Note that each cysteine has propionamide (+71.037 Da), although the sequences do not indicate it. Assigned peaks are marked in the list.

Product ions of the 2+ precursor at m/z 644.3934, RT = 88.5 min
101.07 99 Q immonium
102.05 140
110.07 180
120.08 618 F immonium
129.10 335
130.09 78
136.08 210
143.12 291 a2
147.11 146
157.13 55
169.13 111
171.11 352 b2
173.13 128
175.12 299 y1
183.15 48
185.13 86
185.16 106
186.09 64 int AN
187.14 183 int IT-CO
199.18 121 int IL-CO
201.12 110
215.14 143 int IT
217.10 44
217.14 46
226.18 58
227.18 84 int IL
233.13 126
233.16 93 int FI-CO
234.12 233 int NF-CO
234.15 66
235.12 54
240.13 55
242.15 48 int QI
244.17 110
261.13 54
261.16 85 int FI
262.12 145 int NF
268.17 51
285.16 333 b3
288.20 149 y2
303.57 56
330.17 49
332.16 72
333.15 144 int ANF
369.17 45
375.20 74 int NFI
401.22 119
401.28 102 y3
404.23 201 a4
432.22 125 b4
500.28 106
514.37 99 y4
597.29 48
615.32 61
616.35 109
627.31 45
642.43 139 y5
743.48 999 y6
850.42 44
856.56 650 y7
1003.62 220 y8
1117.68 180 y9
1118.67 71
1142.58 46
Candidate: VANFITQILLR
Probability correct: 0.99
Also possible: -
Modifications: none | Theoretical neutral mass: 1286.7711 Da | Explained intensity: 66% | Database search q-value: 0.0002 | Protein: Dolichol-phosphate mannosyltransferase subunit 1 (DPM1, Q1JQ93) | Location: 167-177 | Measured neutral mass: 1286.772 Da | Order not fixed by the main ion series: V1-A2

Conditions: Sampled organism(s): Bos taurus. Recorded for this sample: strain: German Holstein; material: kidney cortex and medulla; medium: total mixed ration, 15% crude protein. Digested with trypsin. The spectra were recorded on Q Exactive HF.